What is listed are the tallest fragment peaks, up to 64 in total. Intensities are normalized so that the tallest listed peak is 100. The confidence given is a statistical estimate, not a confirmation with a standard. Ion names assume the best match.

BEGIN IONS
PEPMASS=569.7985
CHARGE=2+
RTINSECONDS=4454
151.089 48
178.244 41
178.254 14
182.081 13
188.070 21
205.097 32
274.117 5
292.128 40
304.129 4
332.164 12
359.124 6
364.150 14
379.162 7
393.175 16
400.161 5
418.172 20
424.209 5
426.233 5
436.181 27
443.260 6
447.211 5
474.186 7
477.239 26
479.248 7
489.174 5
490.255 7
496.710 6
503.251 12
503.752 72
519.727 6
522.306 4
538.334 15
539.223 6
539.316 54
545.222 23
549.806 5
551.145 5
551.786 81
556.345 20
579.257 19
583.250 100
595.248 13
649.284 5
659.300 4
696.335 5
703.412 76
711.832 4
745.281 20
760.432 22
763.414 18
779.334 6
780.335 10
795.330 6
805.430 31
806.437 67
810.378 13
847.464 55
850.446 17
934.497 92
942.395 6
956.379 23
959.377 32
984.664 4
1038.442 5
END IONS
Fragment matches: y(5) = 583.250, b(9) = 934.497, b(6) = 703.412, b(8) = 847.464, b(5)-NH3 = 539.316, y(2) = 292.128, y(1) = 205.097, y(4) = 436.181, b(7) = 760.432, b(5) = 556.345, y(4)-H2O = 418.172, b(5)-H2O = 538.334, y(7) = 810.378, y(3) = 379.162, b(4) = 443.260, y(6) = 696.335, b(4)-NH3 = 426.233, y(2)-H2O = 274.117
Top hit: KSLNIFGSSW
Estimated confidence: firm
Formula: C53H79N13O15
Theoretical neutral mass: 1137.5819 Da
Error: +0.5 ppm
Intensity explained: 44%
Bond coverage: 7 of 9
Order not fixed by the main ion series: K1-L3

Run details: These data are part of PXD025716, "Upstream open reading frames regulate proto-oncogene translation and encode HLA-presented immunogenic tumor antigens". This sample is of Homo sapiens origin. The peptides under study were measured in the absence of a protease digestion step. Ion dissociation was performed by CID.